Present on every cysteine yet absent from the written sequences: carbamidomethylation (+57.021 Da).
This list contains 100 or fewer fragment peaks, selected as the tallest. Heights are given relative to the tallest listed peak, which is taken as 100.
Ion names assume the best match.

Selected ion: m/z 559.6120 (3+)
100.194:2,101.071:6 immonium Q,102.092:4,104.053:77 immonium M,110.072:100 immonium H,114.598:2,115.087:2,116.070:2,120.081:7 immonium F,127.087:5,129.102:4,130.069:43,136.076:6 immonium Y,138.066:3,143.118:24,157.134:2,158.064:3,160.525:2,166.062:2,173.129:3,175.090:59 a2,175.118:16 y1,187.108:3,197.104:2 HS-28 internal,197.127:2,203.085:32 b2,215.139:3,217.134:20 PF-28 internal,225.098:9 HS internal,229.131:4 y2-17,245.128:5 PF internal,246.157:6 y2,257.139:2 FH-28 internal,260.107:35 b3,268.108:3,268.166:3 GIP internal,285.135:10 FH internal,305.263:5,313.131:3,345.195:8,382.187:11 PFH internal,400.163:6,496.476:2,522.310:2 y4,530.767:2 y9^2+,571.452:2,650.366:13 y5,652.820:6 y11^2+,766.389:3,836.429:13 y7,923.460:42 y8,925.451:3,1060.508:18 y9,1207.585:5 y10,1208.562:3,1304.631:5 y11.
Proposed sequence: MAGIPFHSADQYLAR (confidence 99%)
Molecular formula: C75H113N21O21S
Theoretical neutral mass: 1675.8141 Da
Precursor mass error: +0.1 ppm
Intensity explained: 77%
Protein: DNA mismatch repair protein MutS (mutS, Q0KCC0)
Location: 79-93
Protein's organism: Cupriavidus necator

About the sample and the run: Origin (species): Cupriavidus necator H16. Recorded for this sample: strain: Re2058/pCB113 (derived from H16); material: promoter pull-down eluate from crude protein extract; medium: mineral salts medium with canola oil and urea; treatment: promoter DNA pull-down. Peptides were produced with trypsin as the protease. Instrument: Q Exactive HF. These are deconvoluted peaks, so an ion of higher charge, the precursor included, can appear at its 1+ m/z.